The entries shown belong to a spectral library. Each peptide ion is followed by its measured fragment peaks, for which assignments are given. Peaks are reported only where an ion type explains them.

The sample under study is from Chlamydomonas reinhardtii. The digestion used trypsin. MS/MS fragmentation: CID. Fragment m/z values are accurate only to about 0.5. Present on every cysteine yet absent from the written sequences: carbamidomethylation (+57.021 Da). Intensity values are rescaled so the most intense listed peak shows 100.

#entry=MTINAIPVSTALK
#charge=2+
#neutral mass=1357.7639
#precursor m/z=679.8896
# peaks
• 328.3 ... 4% (b3-H2O)
• 460.3 ... 2% (b4)
• 513.4 ... 11% (b5-H2O)
• 519.3 ... 3% (y5)
• 531.3 ... 11% (b5)
• 564.1 ... 10% (y11++)
• 616.4 ... 3% (a6)
• 626.4 ... 22% (b6-H2O)
• 644.4 ... 18% (b6)
• 645.4 ... 5% (b6 iso1)
• 715.5 ... 100% (y7)
• 716.4 ... 29% (y7 iso1)
• 828.5 ... 30% (y8)
• 829.5 ... 12% (y8 iso1)
• 899.6 ... 11% (y9)
• 900.5 ... 5% (y9 iso1)
• 1013.6 ... 19% (y10)
• 1014.6 ... 8% (y10 iso1)
• 1126.7 ... 5% (y11)
• 1127.7 ... 3% (y11 iso1)
//
P(correct): 99%

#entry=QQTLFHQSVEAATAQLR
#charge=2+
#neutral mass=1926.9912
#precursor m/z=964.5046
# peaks
• 588.3 ... 9% (y5)
• 659.4 ... 9% (y6)
• 729.5 ... 9% (y13++)
• 730.4 ... 17% (y7)
• 738.3 ... 11% (b6-NH3)
• 836.7 ... 11% (y15++)
• 859.5 ... 16% (y8)
• 866.4 ... 14% (b7-NH3)
• 955.8 ... 100% (precursor-H2O++)
• 1045.6 ... 27% (y10)
• 1046.7 ... 14% (y10 iso1)
• 1052.5 ... 9% (b9-NH3)
• 1173.7 ... 24% (y11)
• 1174.7 ... 12% (y11 iso1)
• 1181.5 ... 9% (b10-NH3)
• 1310.8 ... 30% (y12)
• 1311.7 ... 11% (y12 iso1)
• 1457.8 ... 13% (y13)
//
P(correct): 99%

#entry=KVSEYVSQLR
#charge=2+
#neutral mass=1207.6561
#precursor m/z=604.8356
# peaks
• 503.3 ... 24% (y4)
• 504.3 ... 10% (y4 iso1)
• 596.0 ... 89% (precursor-H2O++)
• 706.4 ... 10% (b6)
• 765.4 ... 34% (y6)
• 766.3 ... 13% (y6 iso1)
• 894.4 ... 16% (y7)
• 981.5 ... 100% (y8)
• 982.5 ... 59% (y8 iso1)
• 1080.6 ... 42% (y9)
• 1081.5 ... 24% (y9 iso1)
//
P(correct): 99%